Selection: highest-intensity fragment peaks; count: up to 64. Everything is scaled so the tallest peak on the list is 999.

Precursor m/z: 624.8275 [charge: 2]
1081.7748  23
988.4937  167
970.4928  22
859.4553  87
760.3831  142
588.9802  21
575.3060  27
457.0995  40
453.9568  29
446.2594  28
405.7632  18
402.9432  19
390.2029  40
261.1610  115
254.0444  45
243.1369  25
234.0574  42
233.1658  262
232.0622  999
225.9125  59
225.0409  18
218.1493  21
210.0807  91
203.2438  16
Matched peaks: 218.1493 y2; 446.2594 y4; 575.3060 y5; 760.3831 y7; 859.4553 y8; 988.4937 y9; 261.1610 b2; 390.2029 b3; 970.4928 y9-H2O; 233.1658 a2
Plausible peptides:
* FLEVGQEVEAK: 0.99
Formula: C56H89N13O19
Theoretical neutral mass: 1247.6398 Da
Precursor mass error: +0.5 ppm
Matched intensity: 39%
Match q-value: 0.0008
Order not shown by the fragments: F1-L2, G5-Q6, V8-E9, A10-K11

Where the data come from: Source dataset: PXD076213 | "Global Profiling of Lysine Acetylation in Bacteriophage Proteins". The study profiles lysine acetylation across the proteome of the Acinetobacter baumannii phage vB_AbaM_DLP3. It compares purified phage particles with phage-infected host cells sampled 15 minutes after infection, and tests several protein solubilisation methods (urea, RapiGest, deoxycholate) to improve coverage. The enzyme used for digestion was trypsin. Note that the data were acquired on Q Exactive HF with HCD fragmentation.